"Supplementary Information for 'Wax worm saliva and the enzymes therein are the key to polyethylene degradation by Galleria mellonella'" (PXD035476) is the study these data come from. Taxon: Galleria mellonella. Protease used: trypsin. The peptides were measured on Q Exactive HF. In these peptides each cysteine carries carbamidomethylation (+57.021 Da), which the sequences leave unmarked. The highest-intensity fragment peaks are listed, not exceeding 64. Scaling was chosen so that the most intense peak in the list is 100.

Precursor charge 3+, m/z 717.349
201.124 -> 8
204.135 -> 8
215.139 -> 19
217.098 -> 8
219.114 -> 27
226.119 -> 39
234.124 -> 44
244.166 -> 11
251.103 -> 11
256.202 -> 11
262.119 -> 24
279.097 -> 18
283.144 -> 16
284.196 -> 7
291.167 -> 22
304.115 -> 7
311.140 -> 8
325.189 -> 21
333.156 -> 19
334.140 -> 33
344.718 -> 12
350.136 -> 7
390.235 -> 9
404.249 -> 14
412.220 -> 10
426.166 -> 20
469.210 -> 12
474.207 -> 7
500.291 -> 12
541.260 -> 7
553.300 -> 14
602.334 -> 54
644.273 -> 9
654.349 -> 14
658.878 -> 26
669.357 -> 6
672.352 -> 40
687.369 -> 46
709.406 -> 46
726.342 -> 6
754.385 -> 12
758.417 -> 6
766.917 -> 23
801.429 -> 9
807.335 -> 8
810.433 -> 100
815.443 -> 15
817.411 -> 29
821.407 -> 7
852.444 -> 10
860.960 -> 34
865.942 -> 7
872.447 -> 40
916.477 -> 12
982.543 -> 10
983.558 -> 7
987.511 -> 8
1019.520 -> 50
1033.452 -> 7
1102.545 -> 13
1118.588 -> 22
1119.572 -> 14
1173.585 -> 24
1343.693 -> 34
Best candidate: FADYFYPQVFGGAPADKEK
Certainty: 0.99
Also possible: -
Chemical formula: C103H140N22O29
Bond coverage: 9 of 18
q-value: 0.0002
Protein match: Glutathione S-transferase 1-1 (LOC113514916, Q964D6)
Location: 110-128
Organism: Galleria mellonella
Order not shown by the fragments: F1-A2, Y4-F5, P7-Q8, G11-A13, P14-D16, K17-K19
Peaks accounted for:
219.114  b2
226.119  internal GAP
262.119  internal FGG
325.189  internal PQV
333.156  internal FGGA
334.140  b3
350.136  internal ADY
404.249  y3
412.220  internal PADK
426.166  internal DYF
474.207  internal YFY
541.260  internal PADKE
644.273  b5
669.357  y6-H2O
672.352  y13++
687.369  y6
807.335  b6
872.447  y9
1019.520  y10
1118.588  y11
1343.693  y13